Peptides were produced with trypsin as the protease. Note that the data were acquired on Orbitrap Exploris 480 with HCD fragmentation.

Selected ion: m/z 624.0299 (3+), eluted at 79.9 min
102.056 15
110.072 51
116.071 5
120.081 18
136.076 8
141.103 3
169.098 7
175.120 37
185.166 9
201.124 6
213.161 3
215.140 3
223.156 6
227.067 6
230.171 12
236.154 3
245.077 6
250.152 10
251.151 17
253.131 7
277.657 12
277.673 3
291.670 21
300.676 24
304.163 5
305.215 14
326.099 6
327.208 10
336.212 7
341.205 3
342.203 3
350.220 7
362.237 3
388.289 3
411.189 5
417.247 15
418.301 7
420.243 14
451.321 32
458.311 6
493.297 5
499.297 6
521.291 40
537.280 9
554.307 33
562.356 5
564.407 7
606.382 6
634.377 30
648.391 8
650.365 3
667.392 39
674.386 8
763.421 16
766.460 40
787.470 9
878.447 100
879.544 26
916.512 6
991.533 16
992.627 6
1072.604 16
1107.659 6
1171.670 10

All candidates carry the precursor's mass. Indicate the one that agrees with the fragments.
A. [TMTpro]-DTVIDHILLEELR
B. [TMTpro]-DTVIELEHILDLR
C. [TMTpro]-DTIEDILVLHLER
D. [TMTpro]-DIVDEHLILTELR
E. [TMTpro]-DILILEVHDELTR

Choice C ([TMTpro]-DTIEDILVLHLER). Matches among the b and y ions: 4 for A, 4 for B, 16 for C, 3 for D and 2 for E.

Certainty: 99%
Marked peaks: b5 = 878.447, Imm-H = 110.072, y6 = 766.460, b2 = 521.291, y5 = 667.392, y1 = 175.120, y4 = 554.307, b3 = 634.377, y7 = 879.544, internal-LH = 251.151, b6 = 991.533, b4 = 763.421, y3 = 417.247, Imm-E = 102.056, cleaved tag = 305.215, b1 = 420.243, y4^2 = 277.657, y4-17 = 537.280, internal-LV-28 = 185.166, internal-VLH = 350.220, y8 = 992.627, internal-ED = 245.077, internal-ED-18 = 227.067, y9 = 1107.659, internal-LH-28 = 223.156, a3 = 606.382, y2 = 304.163, a2 = 493.297, internal-LV = 213.161, internal-TI = 215.140, internal-DIL = 342.203, y5-17 = 650.365